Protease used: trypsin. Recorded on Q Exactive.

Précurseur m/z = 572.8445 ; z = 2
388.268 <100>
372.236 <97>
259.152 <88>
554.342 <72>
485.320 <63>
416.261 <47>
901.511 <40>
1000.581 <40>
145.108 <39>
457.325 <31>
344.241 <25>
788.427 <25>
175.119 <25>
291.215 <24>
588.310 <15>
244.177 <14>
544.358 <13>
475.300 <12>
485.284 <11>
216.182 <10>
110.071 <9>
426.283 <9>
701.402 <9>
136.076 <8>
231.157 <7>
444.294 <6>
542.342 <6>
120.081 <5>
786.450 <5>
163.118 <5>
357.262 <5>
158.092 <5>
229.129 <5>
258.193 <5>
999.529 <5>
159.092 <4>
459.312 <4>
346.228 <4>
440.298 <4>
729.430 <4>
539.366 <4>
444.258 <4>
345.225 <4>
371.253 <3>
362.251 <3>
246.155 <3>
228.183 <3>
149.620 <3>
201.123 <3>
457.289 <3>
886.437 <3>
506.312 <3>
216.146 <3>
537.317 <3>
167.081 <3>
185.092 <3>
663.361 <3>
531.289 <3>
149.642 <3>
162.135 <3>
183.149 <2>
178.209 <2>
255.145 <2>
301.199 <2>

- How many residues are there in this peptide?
  Residues: 10.

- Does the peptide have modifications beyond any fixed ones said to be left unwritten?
  Yes. Modification entry: an iTRAQ 4-plex tag on the N-terminus.

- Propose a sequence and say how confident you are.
  (itraq4)-VLSIGDGIAR (99%)

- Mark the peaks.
    416.261 y4+
  901.511 y9+
  145.108 whole tag
  788.427 y8+
  175.119 y1+
  588.310 y6+
  244.177 b1+
  216.182 a1+
  426.283 b3-H2O+
  444.294 b3+
  786.450 b7+
  357.262 b2+
  158.092 y1-NH3+
  229.129 y2-NH3+
  729.430 b6+
  539.366 b4-H2O+
  246.155 y2+
  531.289 y5+

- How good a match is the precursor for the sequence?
  +1.0 ppm, based on a calculated m/z of 572.8440.

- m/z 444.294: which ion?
  For m/z 444.294, the assignment is b3+: the first 3 residues (VLS), charge 1+.

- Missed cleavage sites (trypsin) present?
  None.

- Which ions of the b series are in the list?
  b1, b2, b3, b6 and b7.